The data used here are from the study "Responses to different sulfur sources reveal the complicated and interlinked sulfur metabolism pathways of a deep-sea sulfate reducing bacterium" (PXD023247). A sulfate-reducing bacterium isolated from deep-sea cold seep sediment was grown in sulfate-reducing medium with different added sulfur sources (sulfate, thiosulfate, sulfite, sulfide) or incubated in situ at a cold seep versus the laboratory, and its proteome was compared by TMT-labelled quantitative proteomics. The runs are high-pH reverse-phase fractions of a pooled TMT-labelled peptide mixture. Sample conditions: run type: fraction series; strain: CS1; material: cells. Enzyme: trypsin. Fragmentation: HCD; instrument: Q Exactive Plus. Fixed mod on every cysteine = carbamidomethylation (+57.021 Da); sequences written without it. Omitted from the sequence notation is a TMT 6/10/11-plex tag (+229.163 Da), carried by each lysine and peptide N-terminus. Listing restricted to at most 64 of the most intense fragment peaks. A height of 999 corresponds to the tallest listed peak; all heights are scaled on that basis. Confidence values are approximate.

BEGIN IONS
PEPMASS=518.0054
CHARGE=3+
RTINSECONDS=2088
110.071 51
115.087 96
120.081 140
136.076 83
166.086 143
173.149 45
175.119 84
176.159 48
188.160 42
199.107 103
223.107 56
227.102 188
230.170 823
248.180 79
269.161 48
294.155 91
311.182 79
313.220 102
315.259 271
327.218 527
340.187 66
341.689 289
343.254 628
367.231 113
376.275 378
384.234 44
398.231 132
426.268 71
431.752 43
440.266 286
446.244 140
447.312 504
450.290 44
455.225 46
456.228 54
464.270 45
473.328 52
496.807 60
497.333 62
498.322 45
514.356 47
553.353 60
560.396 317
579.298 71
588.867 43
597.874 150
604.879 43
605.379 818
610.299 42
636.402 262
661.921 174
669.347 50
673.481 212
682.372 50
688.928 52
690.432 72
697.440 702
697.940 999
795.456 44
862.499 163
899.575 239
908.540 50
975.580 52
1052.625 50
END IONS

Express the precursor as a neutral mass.
The calculation (m/z − 1.00728) × 3 returns 1550.994 Da.

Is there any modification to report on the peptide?
The answer is no.

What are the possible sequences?
LPGRPELLAK
Confidence: 99%

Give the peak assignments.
{"int. PE-CO": 199.107, "int. PE": 227.102, "whole tag": 230.170, "int. PGR": 311.182, "a1": 315.259, "b4 2+": 327.218, "int. PEL": 340.187, "b1": 343.254, "b5-NH3 2+": 367.231, "y1": 376.275, "b6-NH3 2+": 431.752, "b6 2+": 440.266, "y2": 447.312, "y6 2+": 450.290, "b7 2+": 496.807, "b3": 497.333, "b8 2+": 553.353, "y3": 560.396, "b9 2+": 588.867, "y9 2+": 605.379, "b4-NH3": 636.402, "y4": 673.481, "b6-NH3": 862.499, "y6": 899.575, "b7-NH3": 975.580}